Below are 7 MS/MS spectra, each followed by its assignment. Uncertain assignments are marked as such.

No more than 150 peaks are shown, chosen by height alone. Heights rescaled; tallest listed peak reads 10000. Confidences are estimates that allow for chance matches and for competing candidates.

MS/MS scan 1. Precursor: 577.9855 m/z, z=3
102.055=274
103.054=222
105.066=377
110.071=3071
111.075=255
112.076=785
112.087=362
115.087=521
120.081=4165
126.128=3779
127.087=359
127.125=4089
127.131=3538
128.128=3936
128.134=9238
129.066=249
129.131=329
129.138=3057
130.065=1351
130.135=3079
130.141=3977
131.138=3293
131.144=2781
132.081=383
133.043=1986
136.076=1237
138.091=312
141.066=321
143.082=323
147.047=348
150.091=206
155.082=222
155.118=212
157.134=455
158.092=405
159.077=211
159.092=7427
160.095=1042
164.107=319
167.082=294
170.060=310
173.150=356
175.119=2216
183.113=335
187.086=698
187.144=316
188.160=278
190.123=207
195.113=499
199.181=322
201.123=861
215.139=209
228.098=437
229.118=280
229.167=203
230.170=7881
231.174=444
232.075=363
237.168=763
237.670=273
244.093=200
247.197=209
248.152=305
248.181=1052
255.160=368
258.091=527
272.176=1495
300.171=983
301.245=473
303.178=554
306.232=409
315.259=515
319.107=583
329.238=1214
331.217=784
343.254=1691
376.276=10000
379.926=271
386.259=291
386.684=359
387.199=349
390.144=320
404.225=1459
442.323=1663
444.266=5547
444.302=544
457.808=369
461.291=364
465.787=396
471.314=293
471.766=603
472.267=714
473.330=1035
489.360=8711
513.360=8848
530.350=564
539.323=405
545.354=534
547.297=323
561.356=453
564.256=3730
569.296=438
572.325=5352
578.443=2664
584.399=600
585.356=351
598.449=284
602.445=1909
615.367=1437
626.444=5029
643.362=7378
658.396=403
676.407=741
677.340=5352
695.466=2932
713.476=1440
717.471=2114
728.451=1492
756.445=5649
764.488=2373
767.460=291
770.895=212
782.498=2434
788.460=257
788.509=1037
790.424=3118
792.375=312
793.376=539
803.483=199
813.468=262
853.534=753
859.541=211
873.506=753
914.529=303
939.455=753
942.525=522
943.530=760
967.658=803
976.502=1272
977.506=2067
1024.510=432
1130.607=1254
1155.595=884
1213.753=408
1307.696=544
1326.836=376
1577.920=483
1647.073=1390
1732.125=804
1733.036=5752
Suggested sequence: (+229.16)-VN(+0.98)QAIWLLC(+57.02)TGAR
Estimated probability: 0.99
Competing matches: none close
Calculated mass: 1730.9341 Da | Taxon: Homo sapiens
Ion assignments:
- 175.119: y1 +R
- 303.178: y3 +GA
- 404.225: y4 +T
- 564.256: y5 +C(+57.02)
- 677.340: y6 +L
- 790.424: y7 +L
- 976.502: y8 +W
- 329.238: b1 +(+229.16)-V
- 444.266: b2 +N(+0.98)
- 572.325: b3 +Q
- 643.362: b4 +A
- 756.445: b5 +I
- 942.525: b6 +W
- 158.092: y1-NH3
- 387.199: y4-NH3
- 301.245: a1
- 615.367: a4
- 728.451: a5
- 914.529: a6
- 319.107: int C(+57.02)TG
- 390.144: int C(+57.02)TGA
- 112.087: R-NH3 immonium
- 133.043: C(cam) immonium
- 159.092: W immonium
- 230.170: cleaved tag
- 126.128: tag reporter
- 127.125: tag reporter
- 127.131: tag reporter
- 128.128: tag reporter
- 128.134: tag reporter
- 129.131: tag reporter
- 129.138: tag reporter
- 130.135: tag reporter
- 130.141: tag reporter
- 131.138: tag reporter
- 131.144: tag reporter
- 160.095: W immonium isotope
- 231.174: cleaved tag isotope

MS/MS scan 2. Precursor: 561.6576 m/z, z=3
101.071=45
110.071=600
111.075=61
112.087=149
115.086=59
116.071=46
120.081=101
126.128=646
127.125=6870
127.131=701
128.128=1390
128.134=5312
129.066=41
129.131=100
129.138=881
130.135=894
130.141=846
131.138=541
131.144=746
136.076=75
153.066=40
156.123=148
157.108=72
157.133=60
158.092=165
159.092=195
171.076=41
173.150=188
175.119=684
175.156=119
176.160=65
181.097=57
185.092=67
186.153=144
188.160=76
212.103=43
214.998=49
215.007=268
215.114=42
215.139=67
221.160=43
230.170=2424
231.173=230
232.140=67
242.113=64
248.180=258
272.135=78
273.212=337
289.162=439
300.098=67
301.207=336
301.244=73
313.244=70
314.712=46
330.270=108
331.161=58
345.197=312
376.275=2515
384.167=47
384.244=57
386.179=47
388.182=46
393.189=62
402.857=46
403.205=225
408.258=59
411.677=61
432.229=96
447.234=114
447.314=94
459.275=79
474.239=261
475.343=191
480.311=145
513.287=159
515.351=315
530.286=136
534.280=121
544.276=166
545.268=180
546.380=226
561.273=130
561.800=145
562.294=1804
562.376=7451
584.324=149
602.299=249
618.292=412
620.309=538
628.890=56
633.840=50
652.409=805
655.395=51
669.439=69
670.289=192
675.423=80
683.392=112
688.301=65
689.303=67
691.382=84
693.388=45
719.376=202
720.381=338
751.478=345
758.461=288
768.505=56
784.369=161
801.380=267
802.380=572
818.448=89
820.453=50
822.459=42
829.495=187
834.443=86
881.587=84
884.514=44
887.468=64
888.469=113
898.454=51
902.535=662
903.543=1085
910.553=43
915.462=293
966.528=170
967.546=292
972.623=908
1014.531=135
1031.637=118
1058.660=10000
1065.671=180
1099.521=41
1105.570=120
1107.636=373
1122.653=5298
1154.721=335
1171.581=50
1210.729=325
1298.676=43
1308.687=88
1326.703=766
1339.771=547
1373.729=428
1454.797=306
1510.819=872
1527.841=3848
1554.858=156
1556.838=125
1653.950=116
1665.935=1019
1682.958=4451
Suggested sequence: (+229.16)-DESGPSIVHRK(+229.16)
Estimated probability: 0.90
Competing matches: none close
Calculated mass: 1681.9517 Da
Ion assignments:
- 376.275: y1 +K(+229.16)
- 669.439: y3 +HR
- 768.505: y4 +V
- 881.587: y5 +I
- 1065.671: y7 +PS
- 345.197: b1 +(+229.16)-D
- 474.239: b2 +E
- 618.292: b4 +SG
- 802.380: b6 +PS
- 915.462: b7 +I
- 1014.531: b8 +V
- 515.351: y2-NH3
- 652.409: y3-NH3
- 751.478: y4-NH3
- 784.369: b6-H2O
- 887.468: a7
- 1682.958: precursor
- 110.071: H immonium
- 112.087: R-NH3 immonium
- 230.170: cleaved tag
- 126.128: tag reporter
- 127.125: tag reporter
- 127.131: tag reporter
- 128.128: tag reporter
- 128.134: tag reporter
- 129.131: tag reporter
- 129.138: tag reporter
- 130.135: tag reporter
- 130.141: tag reporter
- 131.138: tag reporter
- 131.144: tag reporter
- 111.075: H immonium isotope
- 231.173: cleaved tag isotope

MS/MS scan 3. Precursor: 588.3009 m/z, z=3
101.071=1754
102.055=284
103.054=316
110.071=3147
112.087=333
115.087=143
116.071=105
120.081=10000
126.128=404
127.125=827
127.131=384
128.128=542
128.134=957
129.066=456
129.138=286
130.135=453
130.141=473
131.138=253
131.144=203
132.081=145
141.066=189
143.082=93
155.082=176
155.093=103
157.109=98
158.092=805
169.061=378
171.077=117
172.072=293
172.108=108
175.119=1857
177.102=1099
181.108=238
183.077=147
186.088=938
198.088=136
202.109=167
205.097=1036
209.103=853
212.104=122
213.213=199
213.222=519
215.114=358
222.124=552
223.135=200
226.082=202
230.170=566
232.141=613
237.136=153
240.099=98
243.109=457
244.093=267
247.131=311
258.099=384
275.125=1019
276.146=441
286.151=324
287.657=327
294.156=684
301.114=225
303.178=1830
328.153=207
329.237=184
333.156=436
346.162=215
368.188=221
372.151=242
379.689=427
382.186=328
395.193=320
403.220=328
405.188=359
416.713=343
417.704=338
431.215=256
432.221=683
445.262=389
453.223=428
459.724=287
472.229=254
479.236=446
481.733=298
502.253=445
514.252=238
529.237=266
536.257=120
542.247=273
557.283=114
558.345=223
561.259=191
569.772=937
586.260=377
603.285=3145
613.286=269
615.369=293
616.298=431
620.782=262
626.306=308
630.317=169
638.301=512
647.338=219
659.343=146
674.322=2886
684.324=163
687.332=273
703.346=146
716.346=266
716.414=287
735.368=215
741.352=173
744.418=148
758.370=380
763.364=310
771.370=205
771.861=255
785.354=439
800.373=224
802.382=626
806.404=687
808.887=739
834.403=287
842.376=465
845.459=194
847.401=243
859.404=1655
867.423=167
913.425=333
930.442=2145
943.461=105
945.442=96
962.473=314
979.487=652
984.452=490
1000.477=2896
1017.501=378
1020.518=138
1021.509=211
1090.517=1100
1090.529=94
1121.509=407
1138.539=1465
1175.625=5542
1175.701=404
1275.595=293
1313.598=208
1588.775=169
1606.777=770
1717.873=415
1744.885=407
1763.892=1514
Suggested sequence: (+229.16)-QSIGTENTEENRR
Estimated probability: 0.60
Competing matches: something else (0.40)
Ion assignments:
- 175.119: y1 +R
- 223.135: y3^2+ +NR
- 287.657: y4^2+ +E
- 703.346: y5 +E
- 459.724: y7^2+ +NT
- 603.285: y10^2+ +GTE
- 445.262: b2 +(+229.16)-QS
- 558.345: b3 +I
- 615.369: b4 +G
- 716.414: b5 +T
- 845.459: b6 +E
- 1588.775: b12
- 157.109: y1-H2O
- 158.092: y1-NH3
- 557.283: y4-NH3
- 101.071: Q immonium
- 102.055: E immonium
- 112.087: R-NH3 immonium
- 230.170: cleaved tag
- 126.128: tag reporter
- 127.125: tag reporter
- 127.131: tag reporter
- 128.128: tag reporter
- 128.134: tag reporter
- 129.138: tag reporter
- 130.135: tag reporter
- 130.141: tag reporter
- 131.138: tag reporter
- 131.144: tag reporter

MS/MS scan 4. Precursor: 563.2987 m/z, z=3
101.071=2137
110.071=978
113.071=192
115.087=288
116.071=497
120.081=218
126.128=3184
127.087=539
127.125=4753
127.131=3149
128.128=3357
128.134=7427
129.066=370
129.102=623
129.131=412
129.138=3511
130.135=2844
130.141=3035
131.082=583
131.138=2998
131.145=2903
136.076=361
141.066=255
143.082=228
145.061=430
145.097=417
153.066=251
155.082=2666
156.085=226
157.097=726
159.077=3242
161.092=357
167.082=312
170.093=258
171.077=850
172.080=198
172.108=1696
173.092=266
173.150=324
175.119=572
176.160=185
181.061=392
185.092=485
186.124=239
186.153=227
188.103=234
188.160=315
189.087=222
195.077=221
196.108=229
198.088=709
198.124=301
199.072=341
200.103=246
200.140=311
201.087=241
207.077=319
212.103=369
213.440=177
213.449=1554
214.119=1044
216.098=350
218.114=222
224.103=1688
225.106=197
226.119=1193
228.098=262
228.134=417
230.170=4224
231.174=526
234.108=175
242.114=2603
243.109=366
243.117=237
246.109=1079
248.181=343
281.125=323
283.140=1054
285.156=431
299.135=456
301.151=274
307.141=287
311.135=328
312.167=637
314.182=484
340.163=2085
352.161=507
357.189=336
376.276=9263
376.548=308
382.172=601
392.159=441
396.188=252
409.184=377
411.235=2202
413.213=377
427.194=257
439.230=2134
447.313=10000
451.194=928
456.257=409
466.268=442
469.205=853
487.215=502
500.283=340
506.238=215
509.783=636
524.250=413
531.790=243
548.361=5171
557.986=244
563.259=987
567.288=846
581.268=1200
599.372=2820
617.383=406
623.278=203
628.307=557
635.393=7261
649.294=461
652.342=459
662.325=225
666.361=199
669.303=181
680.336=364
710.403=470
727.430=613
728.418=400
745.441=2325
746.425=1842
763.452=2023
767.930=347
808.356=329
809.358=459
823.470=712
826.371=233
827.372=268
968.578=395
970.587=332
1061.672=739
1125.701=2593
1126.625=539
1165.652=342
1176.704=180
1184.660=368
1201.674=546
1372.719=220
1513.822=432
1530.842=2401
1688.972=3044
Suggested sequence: TGSPGSPGAGGVQSTAK(+229.16)
Estimated probability: 0.99
Competing matches: none close
Calculated mass: 1686.8740 Da | Taxon: Homo sapiens
Ion assignments:
- 376.276: y1 +K(+229.16)
- 447.313: y2 +A
- 548.361: y3 +T
- 635.393: y4 +S
- 763.452: y5 +Q
- 1201.674: y11
- 159.077: b2 +TG
- 246.109: b3 +S
- 487.215: b6 +PGS
- 826.371: b11
- 617.383: y4-H2O
- 745.441: y5-H2O
- 746.425: y5-NH3
- 141.066: b2-H2O
- 228.098: b3-H2O
- 382.172: b5-H2O
- 469.205: b6-H2O
- 623.278: b8-H2O
- 808.356: b11-H2O
- 218.114: a3
- 127.087: int PG-CO
- 129.066: int GA
- 129.102: int GV-CO
- 145.061: int GS
- 145.097: int TA-CO
- 155.082: int PG
- 157.097: int GV
- 161.092: int ST-CO
- 167.082: int SP-H2O
- 171.077: int ST-H2O
- 173.092: int TA
- 185.092: int SP
- 188.103: int QS-CO
- 189.087: int ST
- 198.088: int QS-H2O
- 200.140: int VQ-CO
- 214.119: int GGV
- 216.098: int QS
- 224.103: int GSP-H2O
- 226.119: int PGA
- 228.134: int VQ
- 242.114: int GSP
- 243.109: int GAGG
- 283.140: int PGAG
- 285.156: int GVQ
- 299.135: int GSPG
- 340.163: int PGAGG
- 396.188: int PGSPG
- 439.230: int PGAGGV
- 101.071: Q immonium
- 230.170: cleaved tag
- 126.128: tag reporter
- 127.125: tag reporter
- 127.131: tag reporter
- 128.128: tag reporter
- 128.134: tag reporter
- 129.131: tag reporter
- 129.138: tag reporter
- 130.135: tag reporter
- 130.141: tag reporter
- 131.138: tag reporter
- 131.145: tag reporter
- 156.085: int PG isotope
- 172.080: int ST-H2O isotope
- 225.106: int GSP-H2O isotope
- 231.174: cleaved tag isotope
- 243.117: int GSP isotope

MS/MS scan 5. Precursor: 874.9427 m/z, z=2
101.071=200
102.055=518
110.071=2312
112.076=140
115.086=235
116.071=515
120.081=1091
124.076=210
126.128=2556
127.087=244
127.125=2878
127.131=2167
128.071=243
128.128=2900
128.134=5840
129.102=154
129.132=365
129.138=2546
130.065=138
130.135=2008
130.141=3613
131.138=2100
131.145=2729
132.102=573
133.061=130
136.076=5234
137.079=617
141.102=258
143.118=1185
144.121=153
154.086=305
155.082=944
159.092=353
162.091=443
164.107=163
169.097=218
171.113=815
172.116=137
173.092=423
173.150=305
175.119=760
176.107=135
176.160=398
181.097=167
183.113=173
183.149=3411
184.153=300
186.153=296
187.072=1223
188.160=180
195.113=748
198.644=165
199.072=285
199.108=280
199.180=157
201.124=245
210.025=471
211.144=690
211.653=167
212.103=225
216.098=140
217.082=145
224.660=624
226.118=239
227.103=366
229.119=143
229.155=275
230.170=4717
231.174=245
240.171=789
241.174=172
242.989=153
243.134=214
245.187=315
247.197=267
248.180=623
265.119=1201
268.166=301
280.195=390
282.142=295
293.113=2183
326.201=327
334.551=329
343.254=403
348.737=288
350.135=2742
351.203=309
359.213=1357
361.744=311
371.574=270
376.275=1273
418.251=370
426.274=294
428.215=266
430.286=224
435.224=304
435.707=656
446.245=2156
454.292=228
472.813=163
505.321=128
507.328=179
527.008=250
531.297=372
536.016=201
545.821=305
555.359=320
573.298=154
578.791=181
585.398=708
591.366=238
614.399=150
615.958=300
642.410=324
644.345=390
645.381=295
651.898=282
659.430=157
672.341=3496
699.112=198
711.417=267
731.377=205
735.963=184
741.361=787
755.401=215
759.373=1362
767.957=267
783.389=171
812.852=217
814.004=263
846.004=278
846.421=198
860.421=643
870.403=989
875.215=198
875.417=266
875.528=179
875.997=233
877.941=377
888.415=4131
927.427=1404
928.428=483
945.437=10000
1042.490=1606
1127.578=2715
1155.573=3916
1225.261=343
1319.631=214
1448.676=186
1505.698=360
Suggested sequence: (+229.16)-ESPESEGPIYEGLI
Estimated probability: 0.99
Competing matches: none close
Calculated mass: 1747.8719 Da | Taxon: Homo sapiens
Ion assignments:
- 132.102: y1 +I
- 245.187: y2 +L
- 359.213: b1 +(+229.16)-E
- 446.245: b2 +S
- 672.341: b4 +PE
- 759.373: b5 +S
- 888.415: b6 +E
- 945.437: b7 +G
- 1042.490: b8 +P
- 1155.573: b9 +I
- 741.361: b5-H2O
- 870.403: b6-H2O
- 927.427: b7-H2O
- 418.251: a2
- 644.345: a4
- 731.377: a5
- 860.421: a6
- 1127.578: a9
- 127.087: int GP-CO
- 143.118: int GL-CO
- 155.082: int GP
- 171.113: int GL
- 183.149: int PI-CO
- 187.072: int EG
- 199.072: int ES-H2O
- 199.108: int PE-CO
- 211.144: int PI
- 217.082: int ES
- 227.103: int PE
- 265.119: int YE-CO
- 268.166: int GPI
- 293.113: int YE
- 350.135: int YEG
- 102.055: E immonium
- 136.076: Y immonium
- 230.170: cleaved tag
- 126.128: tag reporter
- 127.125: tag reporter
- 127.131: tag reporter
- 128.128: tag reporter
- 128.134: tag reporter
- 129.132: tag reporter
- 129.138: tag reporter
- 130.135: tag reporter
- 130.141: tag reporter
- 131.138: tag reporter
- 131.145: tag reporter
- 137.079: Y immonium isotope
- 144.121: int GL-CO isotope
- 172.116: int GL isotope
- 184.153: int PI-CO isotope
- 231.174: cleaved tag isotope
- 928.428: b7-H2O isotope

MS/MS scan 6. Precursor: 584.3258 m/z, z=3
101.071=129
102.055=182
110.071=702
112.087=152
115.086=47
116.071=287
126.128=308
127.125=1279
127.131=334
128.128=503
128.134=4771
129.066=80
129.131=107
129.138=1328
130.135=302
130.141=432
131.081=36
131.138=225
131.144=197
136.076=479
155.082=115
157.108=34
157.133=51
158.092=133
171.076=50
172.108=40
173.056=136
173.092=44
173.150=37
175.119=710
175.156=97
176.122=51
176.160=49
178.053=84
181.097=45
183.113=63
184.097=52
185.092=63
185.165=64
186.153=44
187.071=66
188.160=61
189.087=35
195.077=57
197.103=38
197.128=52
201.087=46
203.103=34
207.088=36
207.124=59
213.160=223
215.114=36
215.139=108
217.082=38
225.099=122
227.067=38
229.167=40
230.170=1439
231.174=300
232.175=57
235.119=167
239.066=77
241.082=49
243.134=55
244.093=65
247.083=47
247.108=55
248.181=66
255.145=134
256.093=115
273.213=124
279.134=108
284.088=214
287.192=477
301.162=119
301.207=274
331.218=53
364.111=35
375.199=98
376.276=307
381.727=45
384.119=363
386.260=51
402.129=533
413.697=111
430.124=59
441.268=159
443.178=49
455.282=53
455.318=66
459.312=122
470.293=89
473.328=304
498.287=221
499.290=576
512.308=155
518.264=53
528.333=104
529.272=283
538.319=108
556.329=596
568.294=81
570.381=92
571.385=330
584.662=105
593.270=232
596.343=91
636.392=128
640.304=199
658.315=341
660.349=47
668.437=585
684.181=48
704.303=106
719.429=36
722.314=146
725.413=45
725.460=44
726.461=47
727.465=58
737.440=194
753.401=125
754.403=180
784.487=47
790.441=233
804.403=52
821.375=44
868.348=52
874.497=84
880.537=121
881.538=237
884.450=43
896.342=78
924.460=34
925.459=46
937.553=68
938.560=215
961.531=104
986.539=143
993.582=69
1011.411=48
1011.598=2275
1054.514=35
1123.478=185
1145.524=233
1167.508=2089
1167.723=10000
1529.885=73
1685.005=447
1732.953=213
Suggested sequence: (+229.16)-APGTPHSHTK(+229.16)PY
Estimated probability: 0.90
Competing matches: none close
Calculated mass: 1749.9568 Da | Taxon: Homo sapiens
Ion assignments:
- 279.134: y2 +PY
- 636.392: y3 +K(+229.16)
- 737.440: y4 +T
- 874.497: y5 +H
- 961.531: y6 +S
- 301.207: b1 +(+229.16)-A
- 455.282: b3 +PG
- 556.329: b4 +T
- 790.441: b6 +PH
- 719.429: y4-H2O
- 538.319: b4-H2O
- 273.213: a1
- 528.333: a4
- 110.071: H immonium
- 136.076: Y immonium
- 230.170: cleaved tag
- 126.128: tag reporter
- 127.125: tag reporter
- 127.131: tag reporter
- 128.128: tag reporter
- 128.134: tag reporter
- 129.131: tag reporter
- 129.138: tag reporter
- 130.135: tag reporter
- 130.141: tag reporter
- 131.138: tag reporter
- 131.144: tag reporter
- 231.174: cleaved tag isotope
- 232.175: cleaved tag 2nd isotope

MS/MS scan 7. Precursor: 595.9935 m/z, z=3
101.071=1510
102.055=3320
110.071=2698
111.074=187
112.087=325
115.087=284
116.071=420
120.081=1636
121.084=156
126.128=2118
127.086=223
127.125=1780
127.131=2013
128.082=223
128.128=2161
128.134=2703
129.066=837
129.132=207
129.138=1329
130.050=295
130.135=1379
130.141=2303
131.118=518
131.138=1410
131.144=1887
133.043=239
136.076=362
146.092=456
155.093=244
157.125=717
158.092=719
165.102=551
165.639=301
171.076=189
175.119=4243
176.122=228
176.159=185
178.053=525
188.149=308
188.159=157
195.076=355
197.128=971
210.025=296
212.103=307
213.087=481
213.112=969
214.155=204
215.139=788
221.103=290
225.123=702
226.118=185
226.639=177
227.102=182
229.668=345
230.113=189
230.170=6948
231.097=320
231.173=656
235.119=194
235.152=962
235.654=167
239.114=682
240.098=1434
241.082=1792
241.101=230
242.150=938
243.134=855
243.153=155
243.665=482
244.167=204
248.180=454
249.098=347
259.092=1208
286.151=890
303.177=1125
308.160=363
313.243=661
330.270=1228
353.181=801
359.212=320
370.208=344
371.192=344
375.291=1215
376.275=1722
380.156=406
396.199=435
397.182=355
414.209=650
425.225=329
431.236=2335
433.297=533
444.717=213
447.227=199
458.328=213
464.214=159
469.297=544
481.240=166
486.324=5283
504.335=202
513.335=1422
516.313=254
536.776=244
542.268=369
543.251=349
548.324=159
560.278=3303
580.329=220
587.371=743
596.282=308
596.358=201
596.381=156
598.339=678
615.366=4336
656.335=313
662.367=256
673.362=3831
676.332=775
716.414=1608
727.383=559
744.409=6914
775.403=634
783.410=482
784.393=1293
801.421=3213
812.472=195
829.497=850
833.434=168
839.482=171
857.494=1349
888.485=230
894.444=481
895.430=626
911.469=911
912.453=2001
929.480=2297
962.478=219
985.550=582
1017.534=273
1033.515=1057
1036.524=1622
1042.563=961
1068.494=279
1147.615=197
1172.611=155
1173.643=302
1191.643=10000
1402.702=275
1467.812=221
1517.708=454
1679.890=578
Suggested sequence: K(+229.16)QEELQQLEQQR
Estimated probability: 0.90
Competing matches: (+229.16)-KQEELQQLEQQR (0.05)
Calculated mass: 1784.9584 Da | Taxon: Homo sapiens
Ion assignments, assuming the first:
- 175.119: y1 +R
- 303.177: y2 +Q
- 431.236: y3 +Q
- 560.278: y4 +E
- 673.362: y5 +L
- 801.421: y6 +Q
- 929.480: y7 +Q
- 1042.563: y8 +L
- 486.324: b2 +K(+229.16)Q
- 243.665: b2^2+
- 615.366: b3 +E
- 744.409: b4 +E
- 857.494: b5 +L
- 985.550: b6 +Q
- 158.092: y1-NH3
- 286.151: y2-NH3
- 414.209: y3-NH3
- 542.268: y4-H2O
- 543.251: y4-NH3
- 656.335: y5-NH3
- 783.410: y6-H2O
- 784.393: y6-NH3
- 911.469: y7-H2O
- 912.453: y7-NH3
- 469.297: b2-NH3
- 235.152: b2-NH3^2+
- 598.339: b3-NH3
- 727.383: b4-NH3
- 839.482: b5-H2O
- 330.270: a1
- 458.328: a2
- 587.371: a3
- 716.414: a4
- 829.497: a5
- 214.155: int LQ-CO
- 215.139: int EL-CO
- 225.123: int EL-H2O
- 231.097: int EE-CO
- 241.082: int EE-H2O
- 242.150: int LQ
- 243.134: int EL
- 259.092: int EE
- 353.181: int ELQ-H2O
- 370.208: int LQQ
- 371.192: int ELQ
- 101.071: Q immonium
- 102.055: E immonium
- 112.087: R-NH3 immonium
- 230.170: cleaved tag
- 126.128: tag reporter
- 127.125: tag reporter
- 127.131: tag reporter
- 128.128: tag reporter
- 128.134: tag reporter
- 129.132: tag reporter
- 129.138: tag reporter
- 130.135: tag reporter
- 130.141: tag reporter
- 131.138: tag reporter
- 131.144: tag reporter
- 176.122: y1 isotope
- 231.173: cleaved tag isotope
- 235.654: b2-NH3^2+ isotope
- 243.153: int LQ isotope
- 244.167: b2^2+ isotope

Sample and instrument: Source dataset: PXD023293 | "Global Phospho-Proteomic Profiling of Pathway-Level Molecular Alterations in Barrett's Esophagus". Sample from Homo sapiens. Enzyme used for proteolysis: trypsin. Source instrument: Q Exactive HF-X. Peaks come from MaxQuant's processed lists, in which most multiply charged fragments are given as 1+.